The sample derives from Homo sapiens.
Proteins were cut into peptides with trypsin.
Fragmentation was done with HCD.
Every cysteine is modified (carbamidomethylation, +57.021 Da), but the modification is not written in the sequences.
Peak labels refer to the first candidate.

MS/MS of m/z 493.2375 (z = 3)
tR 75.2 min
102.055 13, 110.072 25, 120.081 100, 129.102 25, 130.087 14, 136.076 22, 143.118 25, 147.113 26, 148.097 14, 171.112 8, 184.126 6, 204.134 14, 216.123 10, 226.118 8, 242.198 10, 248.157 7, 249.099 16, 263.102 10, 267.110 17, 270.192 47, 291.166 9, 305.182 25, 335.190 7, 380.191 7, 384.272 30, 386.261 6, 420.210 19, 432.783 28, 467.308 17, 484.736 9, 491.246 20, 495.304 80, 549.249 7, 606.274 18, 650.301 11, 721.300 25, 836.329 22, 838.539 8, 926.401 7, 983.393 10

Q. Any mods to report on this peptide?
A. Nope.

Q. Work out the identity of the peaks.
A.
- 147.113: y1
- 204.134: y2
- 305.182: y3
- 420.210: y4
- 491.246: y5
- 606.274: y6
- 721.300: y7
- 836.329: y8
- 983.393: y9
- 270.192: b2
- 184.126: b3++
- 495.304: b4
- 248.157: b4++
- 129.102: y1-H2O
- 130.087: y1-NH3
- 242.198: a2
- 467.308: a4
- 226.118: internal PQ
- 263.102: internal FD
- 120.081: F immonium

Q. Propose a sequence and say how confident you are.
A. RLPQFDDDADTGK
ID confidence: secure

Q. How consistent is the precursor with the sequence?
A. From the calculated m/z, 493.2354, an error of +4.2 ppm follows.

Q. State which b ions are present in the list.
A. b2, b3 and b4.

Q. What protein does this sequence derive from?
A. Zinc finger HIT domain-containing protein 1 (ZNHIT1, O43257), residues 54 to 66.

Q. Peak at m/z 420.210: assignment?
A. Assignment for m/z 420.210: y4, i.e. the last 4 residues (DTGK), charge 1+.